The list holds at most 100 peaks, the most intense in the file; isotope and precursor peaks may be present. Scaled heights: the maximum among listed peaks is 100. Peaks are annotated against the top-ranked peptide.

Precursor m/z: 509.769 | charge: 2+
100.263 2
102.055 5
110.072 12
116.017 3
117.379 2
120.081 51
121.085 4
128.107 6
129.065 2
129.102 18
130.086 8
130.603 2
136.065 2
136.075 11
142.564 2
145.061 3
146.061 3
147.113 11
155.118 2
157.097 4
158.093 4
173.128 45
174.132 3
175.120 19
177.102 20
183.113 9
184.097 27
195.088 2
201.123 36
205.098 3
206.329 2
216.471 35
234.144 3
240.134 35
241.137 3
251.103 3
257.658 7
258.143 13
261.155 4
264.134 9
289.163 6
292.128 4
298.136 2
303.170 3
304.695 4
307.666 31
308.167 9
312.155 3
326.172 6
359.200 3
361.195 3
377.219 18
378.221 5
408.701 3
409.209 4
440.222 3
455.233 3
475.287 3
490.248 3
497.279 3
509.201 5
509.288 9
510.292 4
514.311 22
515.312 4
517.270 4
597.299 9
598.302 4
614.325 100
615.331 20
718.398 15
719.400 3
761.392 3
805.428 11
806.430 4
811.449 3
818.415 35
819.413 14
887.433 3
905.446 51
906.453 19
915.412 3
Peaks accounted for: 175.12 (y1 +R); 289.16 (y2 +N); 517.27 (y3 +K(succ)); 614.33 (y4 +P); 307.67 (y4^2); 761.39 (y5 +F); 818.42 (y6 +G); 905.45 (y7 +S); 201.12 (b2 +IS); 258.14 (b3 +G); 158.09 (y1-NH3); 597.30 (y4-NH3); 887.43 (y7-H2O); 183.11 (b2-H2O); 240.13 (b3-H2O); 173.13 (a2); 145.06 (internal SG); 177.10 (internal GF-CO); 205.10 (internal GF); 292.13 (internal SGF); 326.17 (internal PK(succ)); 120.08 (imm(F)); 121.09 (imm(F) M+1); 174.13 (a2 M+1); 241.14 (b3-H2O M+1); 308.17 (y4^2 M+1); 598.30 (y4-NH3 M+1); 615.33 (y4 M+1); 819.41 (y6 M+1); 906.45 (y7 M+1)
Peptide call: ISGFPK(succ)NR
Estimated confidence: high
Calculated monoisotopic mass: 1017.5243 Da
Explained intensity: 63%
Bonds covered: 7 of 7
Stretches of unproven order: none

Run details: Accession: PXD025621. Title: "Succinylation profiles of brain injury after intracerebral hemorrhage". Taxon: Mus musculus. Experimental condition: strain: C57BL/6; material: brain tissue; treatment: sham (saline injection); time: 3 days after surgery; extract: succinyllysine-enriched peptides. Protein digestion was performed with trypsin. Setup: Q Exactive HF, HCD.